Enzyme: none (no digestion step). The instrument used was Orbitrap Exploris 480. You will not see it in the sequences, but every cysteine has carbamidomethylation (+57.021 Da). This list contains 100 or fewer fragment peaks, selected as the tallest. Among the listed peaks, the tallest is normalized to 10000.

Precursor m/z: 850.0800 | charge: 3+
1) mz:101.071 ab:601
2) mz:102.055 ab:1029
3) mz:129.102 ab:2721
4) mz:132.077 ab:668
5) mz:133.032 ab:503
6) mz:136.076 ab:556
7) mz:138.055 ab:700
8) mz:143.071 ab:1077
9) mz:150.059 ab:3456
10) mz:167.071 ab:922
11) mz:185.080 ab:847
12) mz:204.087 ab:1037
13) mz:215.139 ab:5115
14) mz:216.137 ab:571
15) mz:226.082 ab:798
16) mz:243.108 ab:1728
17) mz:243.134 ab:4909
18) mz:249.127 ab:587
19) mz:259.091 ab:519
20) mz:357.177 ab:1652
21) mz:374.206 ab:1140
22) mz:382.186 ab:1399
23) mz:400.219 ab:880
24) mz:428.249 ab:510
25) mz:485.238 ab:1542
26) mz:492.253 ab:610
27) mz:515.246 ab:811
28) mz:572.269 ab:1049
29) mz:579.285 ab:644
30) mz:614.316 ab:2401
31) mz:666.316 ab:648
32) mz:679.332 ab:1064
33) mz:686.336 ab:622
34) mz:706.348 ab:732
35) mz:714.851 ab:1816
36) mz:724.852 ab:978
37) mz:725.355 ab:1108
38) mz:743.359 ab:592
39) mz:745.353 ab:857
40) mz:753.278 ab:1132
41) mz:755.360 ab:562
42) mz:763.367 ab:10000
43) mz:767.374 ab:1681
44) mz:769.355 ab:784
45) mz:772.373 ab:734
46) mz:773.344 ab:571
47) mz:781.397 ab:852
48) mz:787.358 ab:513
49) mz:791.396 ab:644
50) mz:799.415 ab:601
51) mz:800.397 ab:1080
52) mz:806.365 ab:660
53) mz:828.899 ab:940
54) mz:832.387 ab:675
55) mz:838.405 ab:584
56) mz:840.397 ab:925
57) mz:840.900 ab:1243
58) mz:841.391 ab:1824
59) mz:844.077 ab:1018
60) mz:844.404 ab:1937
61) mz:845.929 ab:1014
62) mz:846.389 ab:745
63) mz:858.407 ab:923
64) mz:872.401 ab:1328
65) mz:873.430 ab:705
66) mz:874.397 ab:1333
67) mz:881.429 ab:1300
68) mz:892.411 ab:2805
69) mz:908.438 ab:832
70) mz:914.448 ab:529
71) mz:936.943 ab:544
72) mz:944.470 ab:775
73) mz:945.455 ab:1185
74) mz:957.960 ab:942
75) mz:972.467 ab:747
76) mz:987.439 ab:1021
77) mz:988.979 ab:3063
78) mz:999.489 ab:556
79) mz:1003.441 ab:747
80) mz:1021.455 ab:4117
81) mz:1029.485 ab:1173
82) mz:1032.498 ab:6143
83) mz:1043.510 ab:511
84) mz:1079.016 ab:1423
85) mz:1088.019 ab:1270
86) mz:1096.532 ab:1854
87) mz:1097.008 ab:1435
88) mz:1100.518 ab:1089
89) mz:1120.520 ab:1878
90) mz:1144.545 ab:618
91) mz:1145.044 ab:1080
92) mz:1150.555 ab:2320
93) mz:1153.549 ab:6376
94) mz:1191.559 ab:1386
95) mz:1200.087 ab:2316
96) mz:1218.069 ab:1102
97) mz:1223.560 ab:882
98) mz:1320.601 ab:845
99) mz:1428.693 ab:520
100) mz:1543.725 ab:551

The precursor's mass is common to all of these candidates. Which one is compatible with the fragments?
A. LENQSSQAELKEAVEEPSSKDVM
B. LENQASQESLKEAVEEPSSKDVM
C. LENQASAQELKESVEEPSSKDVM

A, peptide LENQSSQAELKEAVEEPSSKDVM. Matched b and y ions: 35 for A, 29 for B and 22 for C.

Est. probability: 99%
Peak annotations:
immonium Q	101.071
immonium E	102.055
y1	150.059
a2	215.139
int(NQ)	243.108
b2	243.134
y2	249.127
int(EE)	259.091
b3	357.177
y7(2+)	382.186
int(PSSK)	400.219
int(KEAV)	428.249
b4	485.238
y4	492.253
int(PSSKD)	515.246
b5	572.269
y5	579.285
int(PSSKDV)	614.316
y6	666.316
b12(2+)	679.332
b13-NH3(2+)	706.348
b13(2+)	714.851
y13(2+)	724.852
y13(2+) isotope	725.355
y7-H2O	745.353
y7	763.367
b7-H2O	769.355
y14(2+)	781.397
b7	787.358
b15(2+)	828.899
b8-H2O	840.397
precursor-H2O(3+)	844.077
precursor-NH3(3+)	844.404
b8	858.407
y8-H2O	874.397
y16(2+)	881.429
y8	892.411
y17-NH3(2+)	936.943
y17(2+)	945.455
b9	987.439
y18(2+)	988.979
y9-H2O	1003.441
y9	1021.455
y19(2+)	1032.498
y20-NH3(2+)	1088.019
y20(2+)	1096.532
b10	1100.518
y10	1120.520
y21-H2O(2+)	1144.545
y21-NH3(2+)	1145.044
b21(2+)	1150.555
y21(2+)	1153.549
y11	1191.559
b22(2+)	1200.087
y22(2+)	1218.069
y12	1320.601
b13	1428.693